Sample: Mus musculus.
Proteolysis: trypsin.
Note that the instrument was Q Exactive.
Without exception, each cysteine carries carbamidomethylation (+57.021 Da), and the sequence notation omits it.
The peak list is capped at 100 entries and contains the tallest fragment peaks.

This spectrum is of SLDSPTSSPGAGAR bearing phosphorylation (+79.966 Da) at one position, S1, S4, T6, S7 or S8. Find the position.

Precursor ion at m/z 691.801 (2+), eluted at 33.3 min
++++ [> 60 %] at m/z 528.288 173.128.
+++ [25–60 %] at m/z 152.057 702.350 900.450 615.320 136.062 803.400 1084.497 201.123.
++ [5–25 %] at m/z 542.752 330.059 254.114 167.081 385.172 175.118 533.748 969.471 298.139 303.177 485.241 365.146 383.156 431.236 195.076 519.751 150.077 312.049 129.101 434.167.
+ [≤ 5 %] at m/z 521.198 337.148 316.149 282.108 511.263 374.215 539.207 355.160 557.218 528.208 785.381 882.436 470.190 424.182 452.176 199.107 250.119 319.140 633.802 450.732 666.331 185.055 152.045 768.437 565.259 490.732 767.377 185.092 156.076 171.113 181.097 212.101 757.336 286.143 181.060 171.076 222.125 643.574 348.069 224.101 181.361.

The assignment to S4 agrees with y10++ at 450.732, y9 at 803.400 and y10 at 900.450, while the assignment to T6 does not. Checked against b2 at 201.123 and b3 at 316.149: S4 fits, no fit for S1. Looking at y8 at 702.350, y9 at 803.400 and y10 at 900.450, the match is with S4, not with S7. Localized to S4: SLDS[Phospho]PTSSPGAGAR.

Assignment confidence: confident, 99%
Labelled peaks:
175.118  y1
303.177  y3
374.215  y4
431.236  y5
528.288  y6
615.320  y7
702.350  y8
803.400  y9
900.450  y10
450.732  y10++
201.123  b2
316.149  b3
511.263  y6-NH3
785.381  y9-H2O
882.436  y10-H2O
969.471  y11-H3PO4
485.241  y11-H3PO4++
1084.497  y12-H3PO4
542.752  y12-H3PO4++
298.139  b3-H2O
385.172  b4-H3PO4
757.336  b8-H3PO4
173.128  a2
167.081  int. SP-H2O
171.113  int. PT-CO
181.097  int. PT-H2O
185.092  int. SP
199.107  int. PT